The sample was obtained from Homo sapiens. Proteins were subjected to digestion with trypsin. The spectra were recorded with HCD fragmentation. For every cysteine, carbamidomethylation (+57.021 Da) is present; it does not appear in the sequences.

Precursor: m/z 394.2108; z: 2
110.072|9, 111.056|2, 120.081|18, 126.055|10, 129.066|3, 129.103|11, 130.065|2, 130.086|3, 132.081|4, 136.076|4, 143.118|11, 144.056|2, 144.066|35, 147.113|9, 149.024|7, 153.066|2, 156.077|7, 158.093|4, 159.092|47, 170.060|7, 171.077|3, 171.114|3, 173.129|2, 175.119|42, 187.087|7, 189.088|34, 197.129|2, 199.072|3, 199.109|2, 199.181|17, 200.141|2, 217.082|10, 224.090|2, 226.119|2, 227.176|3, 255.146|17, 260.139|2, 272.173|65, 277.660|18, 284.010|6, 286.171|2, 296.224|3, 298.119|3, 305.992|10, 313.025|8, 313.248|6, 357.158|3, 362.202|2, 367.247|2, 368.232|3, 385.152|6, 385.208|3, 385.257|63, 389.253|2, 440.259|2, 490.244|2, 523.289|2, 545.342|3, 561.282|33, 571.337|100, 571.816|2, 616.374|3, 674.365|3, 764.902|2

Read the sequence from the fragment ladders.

With m/z 394.2108 and charge 2+, the precursor has a neutral mass of 786.407 Da.

y series (read from the C-terminus; start 19.018, water plus a proton):
y1 175.119: +156.101 = R
y2 272.173: +97.054 = P
y3 385.257: +113.084 = L/I
y4 571.337: +186.080 = W
Subtracting the last y ion from MH+: 216.08 = a gap that may be D + T, or E + S (this step gives no order)

Partial sequence: (216.08 Da)WLPR. L stands for leucine or isoleucine, which have the same mass.

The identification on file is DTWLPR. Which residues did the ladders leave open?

The gap of 216.08 is DT, calculated 216.075.
Its calculated mass is 786.402 Da, and the precursor gives 786.407.

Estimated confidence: 90%
Interpreted peaks: y4 at 571.337, y2 at 272.173, y3 at 385.257, imm W at 159.092, y1 at 175.119, a2 at 189.088, y4-NH3^2 at 277.660, y2-NH3 at 255.146, b2 at 217.082, b3-H2O at 385.152, y1-NH3 at 158.093, prec-H2O^2 at 385.208, y3-NH3 at 368.232, b2-H2O at 199.072, y4^2 at 286.171, y3-H2O at 367.247